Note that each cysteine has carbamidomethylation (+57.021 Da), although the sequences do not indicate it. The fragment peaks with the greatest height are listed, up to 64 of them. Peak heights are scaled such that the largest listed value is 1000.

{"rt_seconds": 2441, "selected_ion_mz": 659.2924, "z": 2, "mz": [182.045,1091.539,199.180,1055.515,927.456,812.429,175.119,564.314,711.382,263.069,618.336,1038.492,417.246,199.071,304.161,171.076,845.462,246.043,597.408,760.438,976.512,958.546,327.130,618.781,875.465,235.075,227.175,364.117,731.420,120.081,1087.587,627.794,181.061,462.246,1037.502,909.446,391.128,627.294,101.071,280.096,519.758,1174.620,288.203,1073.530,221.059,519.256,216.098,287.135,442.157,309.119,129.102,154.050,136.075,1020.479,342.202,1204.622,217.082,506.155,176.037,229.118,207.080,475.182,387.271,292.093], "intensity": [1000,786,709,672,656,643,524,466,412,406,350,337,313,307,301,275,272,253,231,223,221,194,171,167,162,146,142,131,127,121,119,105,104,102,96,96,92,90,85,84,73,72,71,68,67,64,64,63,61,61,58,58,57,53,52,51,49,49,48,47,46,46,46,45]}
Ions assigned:
175.119	y1 +R
304.161	y2 +E
417.246	y3 +I
564.314	y4 +F
711.382	y5 +F
812.429	y6 +T
927.456	y7 +D
1055.515	y8 +Q
263.069	b2 +DM(+15.99)
391.128	b3 +Q
506.155	b4 +D
287.135	y2-17
909.446	y7-18
1037.502	y8-18
1038.492	y8-17
519.256	y8-18^2+
199.071	b2-64
327.130	b3-64
442.157	b4-64
235.075	a2
627.294	precursor-64^2+
217.082	int(DT)
101.071	imm Q
120.081	imm F
519.758	y8-18^2+ 13C
627.794	precursor-64^2+ 13C
Candidates, best first:
- DM(+15.99)QDTFFIER, 0.99
Mods: oxidation on M2
Formula: C57H84N14O20S
Monoisotopic mass: 1316.5707 Da
Precursor error: -0.3 ppm
Explained intensity: 49%
Bond coverage: 8 of 9
Measured neutral mass: 1316.570 Da
Residues the ladder does not order: D1-M2

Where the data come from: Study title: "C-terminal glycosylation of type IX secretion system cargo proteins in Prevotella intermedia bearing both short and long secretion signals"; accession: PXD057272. The biological source of the sample is Prevotella intermedia ATCC 25611 = DSM 20706. Recorded for this sample: strain: ATCC 25611; medium: brain-heart infusion and tryptic soy broth with hemin, vitamin K and cysteine; time: 24 h growth. The sample was digested using trypsin. Instrument used: Orbitrap Fusion Lumos.